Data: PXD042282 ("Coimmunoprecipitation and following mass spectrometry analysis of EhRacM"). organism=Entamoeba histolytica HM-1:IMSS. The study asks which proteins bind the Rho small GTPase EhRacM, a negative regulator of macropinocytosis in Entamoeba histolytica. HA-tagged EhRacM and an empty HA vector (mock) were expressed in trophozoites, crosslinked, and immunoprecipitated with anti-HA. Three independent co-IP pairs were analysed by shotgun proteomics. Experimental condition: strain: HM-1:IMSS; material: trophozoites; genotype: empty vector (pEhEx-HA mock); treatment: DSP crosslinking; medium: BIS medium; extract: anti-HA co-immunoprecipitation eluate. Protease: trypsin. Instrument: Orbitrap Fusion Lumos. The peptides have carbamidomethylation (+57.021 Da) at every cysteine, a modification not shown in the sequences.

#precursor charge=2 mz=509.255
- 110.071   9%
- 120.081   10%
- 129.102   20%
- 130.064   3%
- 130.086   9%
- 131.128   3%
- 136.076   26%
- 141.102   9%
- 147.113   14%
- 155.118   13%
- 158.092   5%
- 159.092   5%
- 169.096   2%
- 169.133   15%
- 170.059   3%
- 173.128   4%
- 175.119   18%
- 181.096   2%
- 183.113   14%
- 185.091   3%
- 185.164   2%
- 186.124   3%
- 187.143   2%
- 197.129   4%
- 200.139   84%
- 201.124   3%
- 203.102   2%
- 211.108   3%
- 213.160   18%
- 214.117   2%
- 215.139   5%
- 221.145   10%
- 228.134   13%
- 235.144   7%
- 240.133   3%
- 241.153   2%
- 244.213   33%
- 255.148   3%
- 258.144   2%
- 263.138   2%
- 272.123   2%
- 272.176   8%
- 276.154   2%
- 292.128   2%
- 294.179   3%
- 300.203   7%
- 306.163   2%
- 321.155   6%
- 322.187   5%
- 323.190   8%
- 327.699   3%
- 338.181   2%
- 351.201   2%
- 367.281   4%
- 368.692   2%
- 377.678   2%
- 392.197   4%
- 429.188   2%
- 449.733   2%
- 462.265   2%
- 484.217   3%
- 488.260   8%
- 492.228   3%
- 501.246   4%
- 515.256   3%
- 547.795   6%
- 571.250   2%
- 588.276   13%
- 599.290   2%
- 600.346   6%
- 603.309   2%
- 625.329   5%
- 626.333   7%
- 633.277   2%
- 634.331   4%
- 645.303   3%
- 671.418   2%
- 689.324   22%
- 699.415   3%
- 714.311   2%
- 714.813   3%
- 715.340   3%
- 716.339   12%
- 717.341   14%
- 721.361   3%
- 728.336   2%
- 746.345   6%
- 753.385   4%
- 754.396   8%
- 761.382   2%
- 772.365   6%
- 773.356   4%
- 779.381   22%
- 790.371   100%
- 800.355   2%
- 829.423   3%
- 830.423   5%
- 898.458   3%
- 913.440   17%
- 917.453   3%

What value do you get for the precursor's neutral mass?
1016.495 Da, found by subtracting 1.00728 from the m/z and multiplying the difference by 2.

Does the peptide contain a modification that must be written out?
No, there is none to report.

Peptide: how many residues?
8 residues long.

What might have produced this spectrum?
  NITTSYYR (prob. 0.99)

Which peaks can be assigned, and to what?
790.371 [y6], 200.139 [a2], 136.076 [Imm-Y], 689.324 [y5], 175.119 [y1], 228.134 [b2], 588.276 [y4], 321.155 [y2-17], 772.365 [y6-18], 158.092 [y1-17], 501.246 [y3], 211.108 [b2-17], 484.217 [y3-17], 338.181 [y2], 571.250 [y4-17]

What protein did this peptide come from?
Rab family GTPase (EHI_122730, A0A8U0WNZ1), residues 76 to 83; the same sequence is also encoded elsewhere (other genes: 1).

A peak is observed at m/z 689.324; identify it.
You are looking at y5 at m/z 689.324, which corresponds to the last 5 residues (TSYYR), charge 1+.

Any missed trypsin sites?
It has none.